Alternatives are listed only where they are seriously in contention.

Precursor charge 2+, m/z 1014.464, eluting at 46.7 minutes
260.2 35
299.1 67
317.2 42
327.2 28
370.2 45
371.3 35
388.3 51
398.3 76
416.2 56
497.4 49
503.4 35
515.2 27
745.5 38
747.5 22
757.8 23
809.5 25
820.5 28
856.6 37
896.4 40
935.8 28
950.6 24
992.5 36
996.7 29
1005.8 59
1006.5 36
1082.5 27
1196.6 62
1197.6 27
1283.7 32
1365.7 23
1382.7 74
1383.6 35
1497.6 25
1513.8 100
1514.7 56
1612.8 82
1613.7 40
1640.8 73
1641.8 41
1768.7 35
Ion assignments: 260.2 -> y2 +LK, 388.3 -> y3 +Q, 503.4 -> y4 +D, 745.5 -> y6 +NQ, 896.4 -> y7 +E[Cation:Na], 1082.5 -> y8 +W, 1196.6 -> y9 +N, 1382.7 -> y10 +W, 1513.8 -> y11 +M, 757.8 -> y11^2, 1612.8 -> y12 +V, 856.6 -> y13^2 +V, 935.8 -> y15^2 +GT, 317.2 -> b4, 416.2 -> b5 +V, 515.2 -> b6 +V, 1283.7 -> b11, 1640.8 -> b14 +NQD, 1768.7 -> b15 +Q, 370.2 -> y3-H2O, 1365.7 -> y10-NH3, 299.1 -> b4-H2O, 398.3 -> b5-H2O, 497.4 -> b6-H2O, 1497.6 -> a13, 1005.8 -> precursor-H2O^2, 1197.6 -> y9 isotope, 1383.6 -> y10 isotope, 1514.7 -> y11 isotope, 1613.7 -> y12 isotope, 1641.8 -> b14 isotope
Rank 1: ASGTVVMWNWENQDQLK, carrying a sodium ion in place of a proton (+21.982 Da) at an undetermined site
ID confidence: 90%

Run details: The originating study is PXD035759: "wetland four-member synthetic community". Sample details: organism: Ruminiclostridium cellulolyticum + Desulfovibrio vulgaris + Methanospirillum hungatei + Methanosaeta concilii; strain: H10 + Hildenborough + JF-1 + GP6; material: cells (quad-culture cell pellet); medium: modified VM medium with 10 g/L cellulose. The proteins were cleaved with trypsin. MS instrument: LTQ Orbitrap Elite | fragmentation: HCD. Fragment m/z values are accurate only to about 0.5.